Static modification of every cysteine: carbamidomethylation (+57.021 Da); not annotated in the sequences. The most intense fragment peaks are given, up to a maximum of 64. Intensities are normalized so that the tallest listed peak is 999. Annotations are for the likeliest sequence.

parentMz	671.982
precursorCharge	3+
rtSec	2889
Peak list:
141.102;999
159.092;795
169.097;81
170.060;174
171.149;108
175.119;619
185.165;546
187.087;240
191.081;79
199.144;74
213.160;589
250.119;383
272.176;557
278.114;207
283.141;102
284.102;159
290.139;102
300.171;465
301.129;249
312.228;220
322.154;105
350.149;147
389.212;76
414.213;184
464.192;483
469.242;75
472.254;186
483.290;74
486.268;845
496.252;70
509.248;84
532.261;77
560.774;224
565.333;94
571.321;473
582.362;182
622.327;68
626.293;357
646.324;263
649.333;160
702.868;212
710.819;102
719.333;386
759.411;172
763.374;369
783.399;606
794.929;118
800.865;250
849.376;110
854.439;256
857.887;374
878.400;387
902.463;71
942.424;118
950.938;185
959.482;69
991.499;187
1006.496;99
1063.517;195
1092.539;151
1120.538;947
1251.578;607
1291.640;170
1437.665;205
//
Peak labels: {"y1 +R": 175.12, "y3 +VD": 389.21, "y4 +P": 486.27, "y5 +Y": 649.33, "y6 +N": 763.37, "y7 +D": 878.40, "y8 +K": 1006.50, "y9 +G": 1063.52, "y9(2+)": 532.26, "y10 +G": 1120.54, "y10(2+)": 560.77, "y12 +WM": 1437.67, "y12(2+)": 719.33, "y13(2+) +Y": 800.87, "y14(2+) +N": 857.89, "b2 +IW": 300.17, "b3 +N": 414.21, "y4-NH3": 469.24, "y12-NH3(2+)": 710.82, "y14-NH3(2+)": 849.38, "a2": 272.18, "internal NY-CO": 250.12, "internal NY": 278.11, "internal WN": 301.13, "internal YW-CO": 322.15, "internal YW": 350.15, "internal WNY": 464.19, "imm. W": 159.09}
Best candidate: IWNYWMGGKDNYPVDR
Chance of being right: 0.99
Protein: S-adenosyl methyltransferase (FRAAL5458, Q0REL7)
Residues: 16-31
Protein's organism: Frankia alni
Precursor neutral mass: 2012.924 Da
Residues whose order the peaks leave open: I1-W2, W5-M6, V14-D15

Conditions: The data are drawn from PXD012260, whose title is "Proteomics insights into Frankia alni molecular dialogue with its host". Sample species: Frankia alni ACN14a. The protein sample was treated with trypsin for digestion. Mass spectrometer used: Q Exactive.